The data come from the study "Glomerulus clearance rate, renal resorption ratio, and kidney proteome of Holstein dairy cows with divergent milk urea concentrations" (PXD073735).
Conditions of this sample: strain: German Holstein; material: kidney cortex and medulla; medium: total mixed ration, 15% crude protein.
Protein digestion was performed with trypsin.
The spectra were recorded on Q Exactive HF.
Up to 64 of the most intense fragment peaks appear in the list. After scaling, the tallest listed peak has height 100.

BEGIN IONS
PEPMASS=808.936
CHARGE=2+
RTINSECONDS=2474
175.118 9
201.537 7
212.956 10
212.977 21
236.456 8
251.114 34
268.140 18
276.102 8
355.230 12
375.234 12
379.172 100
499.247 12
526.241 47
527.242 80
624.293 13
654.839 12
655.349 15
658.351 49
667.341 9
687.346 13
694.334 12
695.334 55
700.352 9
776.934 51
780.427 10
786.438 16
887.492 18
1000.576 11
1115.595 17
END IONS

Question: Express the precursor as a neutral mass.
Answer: Mass (neutral) 1615.857 Da, computed as (m/z − 1.00728) × 2.

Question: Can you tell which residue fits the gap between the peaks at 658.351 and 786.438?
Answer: Difference 128.087, in line with lysine (K) (residue mass 128.095).

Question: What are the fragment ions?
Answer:
- y1 +R, 175.118
- y3 +IS, 375.234
- y6 +PAD, 658.351
- y7 +K, 786.438
- y8 +T, 887.492
- y9 +L, 1000.576
- y10 +D, 1115.595
- b3 +LLQ, 355.230
- y12-NH3++, 687.346
- p-CH4SO++, 776.934

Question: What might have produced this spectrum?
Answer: LLQM[+15.9949]DLTKPADISR
Assignment confidence: almost certain

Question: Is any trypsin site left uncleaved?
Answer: Missed cleavages: none.